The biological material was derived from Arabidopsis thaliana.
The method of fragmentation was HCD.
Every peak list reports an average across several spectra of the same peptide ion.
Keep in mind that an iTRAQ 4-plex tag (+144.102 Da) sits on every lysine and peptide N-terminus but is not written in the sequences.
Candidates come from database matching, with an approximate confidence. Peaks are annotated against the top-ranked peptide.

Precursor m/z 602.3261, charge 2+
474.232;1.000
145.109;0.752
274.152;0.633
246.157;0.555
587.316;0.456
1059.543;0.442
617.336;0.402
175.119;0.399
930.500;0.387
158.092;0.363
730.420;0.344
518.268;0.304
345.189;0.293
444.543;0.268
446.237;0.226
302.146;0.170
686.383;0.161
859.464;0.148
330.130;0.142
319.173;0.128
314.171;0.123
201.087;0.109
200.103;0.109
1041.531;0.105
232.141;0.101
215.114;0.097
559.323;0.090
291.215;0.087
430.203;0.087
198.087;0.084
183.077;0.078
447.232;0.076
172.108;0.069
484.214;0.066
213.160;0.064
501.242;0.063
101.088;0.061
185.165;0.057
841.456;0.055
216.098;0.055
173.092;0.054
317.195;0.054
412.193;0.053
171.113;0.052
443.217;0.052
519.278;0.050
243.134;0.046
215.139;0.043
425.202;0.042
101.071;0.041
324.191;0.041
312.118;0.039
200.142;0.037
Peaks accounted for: 175.119 y1 +R | 232.141 y2 +G | 319.173 y3 +S | 447.232 y4 +Q | 518.268 y5 +A | 617.336 y6 +V | 730.420 y7 +I | 859.464 y8 +E | 930.500 y9 +A | 274.152 b1 +E | 345.189 b2 +A | 474.232 b3 +E | 587.316 b4 +I | 686.383 b5 +V | 158.092 y1-NH3 | 215.114 y2-NH3 | 302.146 y3-NH3 | 430.203 y4-NH3 | 501.242 y5-NH3 | 841.456 y8-H2O | 246.157 a1 | 317.195 a2 | 446.237 a3 | 559.323 a4 | 171.113 int. VA | 172.108 int. AQ-CO | 173.092 int. AE-CO | 183.077 int. AE-H2O | 185.165 int. IV-CO | 198.087 int. QS-H2O | 200.103 int. AQ | 201.087 int. AE | 213.160 int. IV | 215.139 int. EI-CO | 216.098 int. QS | 243.134 int. EI | 314.171 int. AEI | 101.071 imm(Q) | 145.109 intact tag | 519.278 y5 13C
Proposed peptide: EAEIVAQSGR (99%)
Monoisotopic mass: 1202.6377 Da | Matched intensity: 85% | Cleavages seen: 9 of 9 | Protein's organism: Arabidopsis thaliana